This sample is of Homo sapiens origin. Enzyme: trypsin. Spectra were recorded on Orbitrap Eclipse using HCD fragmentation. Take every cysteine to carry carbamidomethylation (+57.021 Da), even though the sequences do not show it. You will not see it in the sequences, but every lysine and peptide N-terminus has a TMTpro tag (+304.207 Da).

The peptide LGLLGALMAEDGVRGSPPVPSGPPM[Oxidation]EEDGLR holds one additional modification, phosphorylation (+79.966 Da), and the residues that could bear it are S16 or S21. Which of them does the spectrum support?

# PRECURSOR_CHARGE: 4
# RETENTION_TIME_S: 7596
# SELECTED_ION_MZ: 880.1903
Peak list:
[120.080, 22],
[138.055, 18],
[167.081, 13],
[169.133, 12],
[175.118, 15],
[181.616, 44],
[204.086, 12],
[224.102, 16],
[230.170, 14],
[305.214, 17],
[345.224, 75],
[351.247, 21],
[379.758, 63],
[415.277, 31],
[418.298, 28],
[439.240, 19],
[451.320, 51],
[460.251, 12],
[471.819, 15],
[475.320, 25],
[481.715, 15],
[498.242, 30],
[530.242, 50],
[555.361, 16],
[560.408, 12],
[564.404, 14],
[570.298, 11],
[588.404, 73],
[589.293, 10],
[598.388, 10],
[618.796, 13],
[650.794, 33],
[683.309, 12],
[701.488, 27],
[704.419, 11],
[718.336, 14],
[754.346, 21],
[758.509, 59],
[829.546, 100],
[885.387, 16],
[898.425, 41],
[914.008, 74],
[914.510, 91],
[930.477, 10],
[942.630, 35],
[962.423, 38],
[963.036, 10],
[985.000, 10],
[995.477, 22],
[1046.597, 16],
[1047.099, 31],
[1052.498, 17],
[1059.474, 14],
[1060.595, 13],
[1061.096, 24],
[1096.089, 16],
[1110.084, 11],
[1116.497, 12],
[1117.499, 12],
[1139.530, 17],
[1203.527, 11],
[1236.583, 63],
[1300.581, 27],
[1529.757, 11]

Ion(s) y12 2+ at 650.794, y11 at 1203.527 and y12 at 1300.581: match for S16, no match for S21. The site turns out to be S16: LGLLGALMAEDGVRGS[Phospho]PPVPSGPPM[Oxidation]EEDGLR.

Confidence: 99%
Annotation: y1 (175.118), y3 (345.224), y4 (460.251), y5 (589.293), y6 (718.336), y8 (962.423), y8 2+ (481.715), y9 (1059.474), y9 2+ (530.242), y10 (1116.497), y11 (1203.527), y12 (1300.581), y12 2+ (650.794), b1 (418.298), b2 (475.320), b3 (588.404), b4 (701.488), b5 (758.509), b6 (829.546), b7 (942.630), b27 2+ (1529.757), y8-CH4SO (898.425), y9-CH4SO (995.477), y9-CH4SO 2+ (498.242), y10-CH4SO (1052.498), y11-CH4SO (1139.530), y12-CH4SO (1236.583), y12-CH4SO 2+ (618.796), b16-H3PO4 2+ (914.008), b19-H3PO4 2+ (1060.595), a3 (560.408), tag ion (305.214), b16-H3PO4 2+ M+1 (914.510), b19-H3PO4 2+ M+1 (1061.096), y10 M+1 (1117.499)